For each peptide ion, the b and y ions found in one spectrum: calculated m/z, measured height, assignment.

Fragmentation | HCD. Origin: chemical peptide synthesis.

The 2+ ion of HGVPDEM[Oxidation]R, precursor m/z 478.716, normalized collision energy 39
175.1190 [0.130] = y1
195.0876 [1.000] = b2
294.1561 [0.380] = b3
322.1544 [0.060] = y2
451.1969 [0.070] = y3
506.2358 [0.040] = b5
566.2239 [0.010] = y4
635.2784 [0.030] = b6
663.2767 [0.170] = y5
762.3451 [0.030] = y6
819.3665 [0.080] = y7

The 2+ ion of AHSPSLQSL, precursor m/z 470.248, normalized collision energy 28
110.0706 [0.080] = immonium H
132.1019 [0.540] = y1
209.1033 [0.190] = b2
219.1339 [1.000] = y2
296.1353 [0.180] = b3
297.1557 [0.100] = b6 2+
347.1925 [0.070] = y3
361.1850 [0.100] = b7 2+
404.7010 [0.060] = b8 2+
480.2201 [0.260] = b5
593.3042 [0.390] = b6
721.3628 [0.550] = b7
808.3948 [0.180] = b8

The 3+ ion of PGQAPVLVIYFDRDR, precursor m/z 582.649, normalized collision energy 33
155.0815 [0.120] = b2
175.1190 [0.170] = y1
223.6271 [0.050] = y3 2+
283.1401 [0.360] = b3
290.1459 [0.020] = y2
354.1772 [0.130] = b4
446.2470 [0.080] = y3
492.7485 [0.020] = y7 2+
542.2827 [0.040] = y8 2+
550.2984 [0.020] = b6
598.8248 [0.080] = y9 2+
648.3589 [0.060] = y10 2+
663.3824 [0.020] = b7
696.8853 [1.000] = y11 2+
708.3423 [0.010] = y5
732.4039 [0.450] = y12 2+
796.4332 [0.190] = y13 2+
824.9439 [0.790] = y14 2+
871.4057 [0.030] = y6
984.4897 [0.020] = y7
1083.5582 [0.010] = y8

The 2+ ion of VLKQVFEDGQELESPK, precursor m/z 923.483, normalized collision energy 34
147.1128 [0.270] = y1
213.1598 [0.170] = b2
244.1656 [0.880] = y2
331.1976 [0.800] = y3
341.2547 [0.170] = b3
460.2402 [0.230] = y4
469.3133 [1.000] = b4
568.3817 [0.230] = b5
573.3243 [0.340] = y5
702.3668 [0.210] = y6
715.4501 [0.080] = b6
817.4070 [0.290] = y14 2+
830.4254 [0.060] = y7
844.4927 [0.030] = b7
873.9491 [0.060] = y15 2+
887.4469 [0.660] = y8
959.5197 [0.030] = b8
1002.4738 [0.350] = y9
1131.5165 [0.380] = y10
1278.5848 [0.970] = y11
1377.6532 [0.540] = y12
1505.7118 [0.290] = y13
1633.8068 [0.050] = y14